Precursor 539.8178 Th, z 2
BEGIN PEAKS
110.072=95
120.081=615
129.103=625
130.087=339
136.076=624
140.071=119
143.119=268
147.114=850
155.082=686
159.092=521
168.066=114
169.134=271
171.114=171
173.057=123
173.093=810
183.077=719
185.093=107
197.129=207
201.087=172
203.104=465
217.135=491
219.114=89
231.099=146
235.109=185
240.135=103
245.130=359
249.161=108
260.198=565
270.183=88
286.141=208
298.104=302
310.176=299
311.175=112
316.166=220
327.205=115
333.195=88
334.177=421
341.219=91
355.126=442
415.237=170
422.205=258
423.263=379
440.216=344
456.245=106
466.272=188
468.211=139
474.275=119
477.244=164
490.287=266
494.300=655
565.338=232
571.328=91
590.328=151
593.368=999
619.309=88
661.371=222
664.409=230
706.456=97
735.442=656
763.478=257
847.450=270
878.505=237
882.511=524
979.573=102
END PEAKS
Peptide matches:
* VPFAVVGVYK, 99%
Molecular formula: C54H83N11O12; Monoisotopic mass: 1077.6223 Da; Share of listed intensity explained: 35%; Cleavages seen: 8 of 9
Peak labels: y1+ = 147.114 | y2+ = 310.176 | y4+ = 466.272 | y5+ = 565.338 | y6+ = 664.409 | y7+ = 735.442 | y8+ = 882.511 | y9+ = 979.573 | y9++ = 490.287 | b2+ = 197.129 | b4+ = 415.237 | y1-H2O+ = 129.103 | y1-NH3+ = 130.087 | a2+ = 169.134 | int. AVV = 270.183 | int. PFA = 316.166 | int. AVVG = 327.205 | int. PFAVVG = 571.328 | imm F = 120.081 | imm Y = 136.076
Probably mixed in: EADGIVAYLK (2+, m/z 539.79): b2+ = 201.087 | y2+ = 260.198 | y3+ = 423.263 | y4+ = 494.300 | y5+ = 593.368 | y6+ = 706.456 | y7+ = 763.478 | y8+ = 878.505

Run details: The protein sample was treated with trypsin for digestion. The fragmentation method was HCD.